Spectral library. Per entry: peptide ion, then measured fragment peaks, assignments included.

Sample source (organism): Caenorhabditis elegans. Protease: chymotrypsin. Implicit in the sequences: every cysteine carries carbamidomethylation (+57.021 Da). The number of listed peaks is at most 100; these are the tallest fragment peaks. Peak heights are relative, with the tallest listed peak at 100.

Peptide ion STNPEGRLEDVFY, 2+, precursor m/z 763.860
[
> [129.102, 10]
> [131.081, 2]
> [133.023, 2]
> [136.076, 14] <immonium Y>
> [143.081, 2]
> [147.044, 2]
> [147.077, 2]
> [154.938, 2]
> [157.288, 2]
> [165.055, 6]
> [166.086, 6]
> [169.097, 3]
> [171.076, 6] <b2-H2O>
> [171.113, 3]
> [174.015, 2]
> [182.081, 15] <y1>
> [183.149, 5]
> [185.092, 3]
> [186.825, 2]
> [187.145, 4]
> [189.088, 6] <b2>
> [195.077, 3]
> [199.108, 4] <internal PE-CO>
> [200.140, 3]
> [211.144, 4]
> [213.087, 4]
> [215.103, 3] <internal DV>
> [215.139, 4]
> [219.149, 3]
> [222.258, 2]
> [227.102, 6] <internal PE>
> [229.155, 14]
> [240.134, 6]
> [256.130, 3]
> [258.144, 3]
> [261.784, 3]
> [263.140, 4]
> [267.361, 3]
> [279.607, 3]
> [285.121, 3] <b3-H2O>
> [288.119, 2]
> [318.932, 3]
> [329.150, 22] <y2>
> [339.167, 4]
> [364.066, 2]
> [399.195, 10]
> [412.028, 3]
> [414.198, 3]
> [423.197, 4]
> [440.221, 3]
> [448.727, 4]
> [456.213, 4]
> [473.277, 5]
> [486.263, 3]
> [491.233, 3] <y8-NH3++>
> [508.262, 3]
> [541.251, 3] <b10-H2O++>
> [571.285, 6]
> [583.312, 4]
> [698.384, 3]
> [700.319, 3]
> [742.353, 4] <b7>
> [754.431, 3]
> [797.380, 32]
> [799.400, 3]
> [877.444, 3]
> [882.666, 4]
> [896.450, 16]
> [911.430, 14]
> [956.476, 3] <a9>
> [984.471, 3] <b9>
> [998.496, 11] <y8>
> [1010.488, 4]
> [1012.510, 3]
> [1015.520, 5]
> [1027.521, 6]
> [1043.512, 5]
> [1061.537, 4]
> [1081.494, 8] <b10-H2O>
> [1095.434, 3]
> [1099.503, 100] <b10>
> [1127.533, 5] <y9>
> [1170.572, 5] <a11>
> [1198.569, 24] <b11>
> [1224.592, 43] <y10>
> [1268.205, 3]
> [1269.682, 5]
> [1297.668, 4]
> [1317.650, 5] <a12>
> [1338.631, 7] <y11>
> [1345.646, 3] <b12>
> [1470.959, 4]
]
Confidence in the match: almost certain, 99%

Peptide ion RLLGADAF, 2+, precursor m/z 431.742
[
> [120.081, 37] <immonium F>
> [122.081, 1]
> [129.066, 1] <internal GA>
> [129.102, 4]
> [141.066, 1]
> [149.060, 1]
> [157.108, 1]
> [159.076, 2] <internal AD-CO>
> [166.086, 39] <y1>
> [173.129, 1]
> [187.072, 2] <internal AD>
> [201.123, 2]
> [225.171, 2]
> [237.124, 3] <y2>
> [242.198, 2] <a2>
> [244.093, 2] <internal GAD>
> [253.166, 2] <b2-NH3>
> [270.192, 3] <b2>
> [355.282, 2] <a3>
> [357.177, 1] <internal LGAD>
> [383.277, 4] <b3>
> [440.298, 12] <b4>
> [466.314, 2]
> [483.340, 7] <a5>
> [511.336, 9] <b5>
> [528.360, 3]
> [537.351, 3]
> [554.378, 12]
> [609.336, 8] <b6-NH3>
> [626.362, 100] <b6>
> [669.405, 4] <a7>
> [679.388, 1] <b7-H2O>
> [697.399, 8] <b7>
]
Confidence in the match: almost certain, 99%

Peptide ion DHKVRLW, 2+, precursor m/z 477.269
[
> [102.055, 4]
> [110.071, 26] <immonium H>
> [112.087, 2] <immonium R-NH3>
> [115.087, 2]
> [120.081, 18]
> [122.081, 1]
> [129.102, 33]
> [132.102, 3]
> [136.076, 5]
> [138.066, 2]
> [143.082, 1]
> [143.118, 2]
> [145.098, 2]
> [157.109, 2]
> [159.092, 3] <immonium W>
> [165.055, 2]
> [166.086, 6]
> [169.134, 3]
> [171.113, 3]
> [173.129, 2]
> [175.119, 4]
> [180.077, 5]
> [182.082, 4]
> [183.113, 2]
> [183.149, 2]
> [187.145, 2]
> [188.071, 8]
> [197.129, 7]
> [197.165, 2]
> [199.107, 2]
> [201.124, 3]
> [205.098, 6] <y1>
> [207.088, 3]
> [210.920, 2]
> [213.087, 2]
> [213.123, 2]
> [215.139, 7]
> [225.098, 24] <a2>
> [227.177, 1]
> [229.118, 2]
> [233.103, 2]
> [233.165, 3]
> [235.083, 11] <b2-H2O>
> [239.150, 4]
> [243.134, 7]
> [245.183, 2]
> [247.111, 5]
> [251.150, 2]
> [253.093, 54] <b2>
> [256.176, 4] <internal VR>
> [261.169, 4]
> [266.161, 6] <internal HK>
> [270.175, 2]
> [270.193, 2] <internal RL>
> [276.171, 3]
> [288.203, 4]
> [303.713, 2]
> [304.988, 2]
> [327.686, 2]
> [344.717, 2]
> [352.236, 2]
> [357.706, 2]
> [366.712, 3] <b6-NH3++>
> [371.759, 2]
> [375.225, 10] <b6++>
> [381.188, 3] <b3>
> [384.273, 5] <internal KVR>
> [386.182, 3]
> [387.272, 5]
> [391.215, 2]
> [413.211, 2]
> [417.246, 3]
> [424.749, 3]
> [437.754, 2]
> [450.746, 3]
> [454.269, 2]
> [469.361, 2]
> [474.283, 11] <y3>
> [497.361, 2]
> [498.339, 2]
> [506.250, 2]
> [515.368, 9]
> [516.312, 2]
> [538.289, 4]
> [573.352, 62] <y4>
> [599.352, 2]
> [601.679, 2]
> [631.328, 2]
> [635.357, 4]
> [652.426, 13]
> [684.417, 5] <y5-NH3>
> [688.309, 2]
> [701.446, 100] <y5>
> [711.432, 4]
> [759.379, 2]
> [767.454, 5]
> [838.506, 40] <y6>
> [878.806, 2]
> [918.495, 7]
> [935.522, 13]
]
Confidence in the match: highly likely, 95%